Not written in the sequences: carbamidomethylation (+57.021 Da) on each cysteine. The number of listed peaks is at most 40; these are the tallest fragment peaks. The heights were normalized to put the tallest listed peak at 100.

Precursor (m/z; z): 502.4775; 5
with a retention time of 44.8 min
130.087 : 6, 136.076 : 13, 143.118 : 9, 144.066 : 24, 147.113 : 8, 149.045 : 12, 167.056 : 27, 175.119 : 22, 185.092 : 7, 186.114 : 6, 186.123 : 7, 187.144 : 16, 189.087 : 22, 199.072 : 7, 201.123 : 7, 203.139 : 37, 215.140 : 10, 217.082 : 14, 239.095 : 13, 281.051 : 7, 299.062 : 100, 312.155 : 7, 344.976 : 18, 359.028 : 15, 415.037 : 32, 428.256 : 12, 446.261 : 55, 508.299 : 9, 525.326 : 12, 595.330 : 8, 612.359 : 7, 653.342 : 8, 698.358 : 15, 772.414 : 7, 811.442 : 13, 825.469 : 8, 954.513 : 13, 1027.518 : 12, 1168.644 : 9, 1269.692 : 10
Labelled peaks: 175.119 [y1], 189.087 [a2], 199.072 [b2-H2O], 217.082 [b2], 312.155 [b3-H2O], 508.299 [y4-NH3], 525.326 [y4], 595.330 [y5-NH3], 612.359 [y5], 825.469 [y7], 954.513 [y8], 1027.518 [b10], 1168.644 [y10], 1269.692 [y11]
Call: DTLTSRPAQGIVTTLENVSPPRR - 0.90
Monoisotopic mass: 2507.3456 Da
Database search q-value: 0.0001
Source protein: Fibronectin (FN1, Q28377)

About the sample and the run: Source organism: Equus caballus. The study profiles the equine synovial fluid proteome to find protein markers that separate septic from non-septic joint disease, and osteoarthritis from osteochondrosis. Synovial fluid from clinically diagnosed horses and from healthy abattoir joints was compared by label-free quantitative proteomics. The runs here cover the healthy, osteoarthritis and osteochondrosis groups. Sample details: material: synovial fluid; health: healthy; collection: post mortem, abattoir; extract: ProteoMiner low-abundance protein enrichment, on-bead tryptic digest. Protease: trypsin. Spectra were acquired on Q Exactive.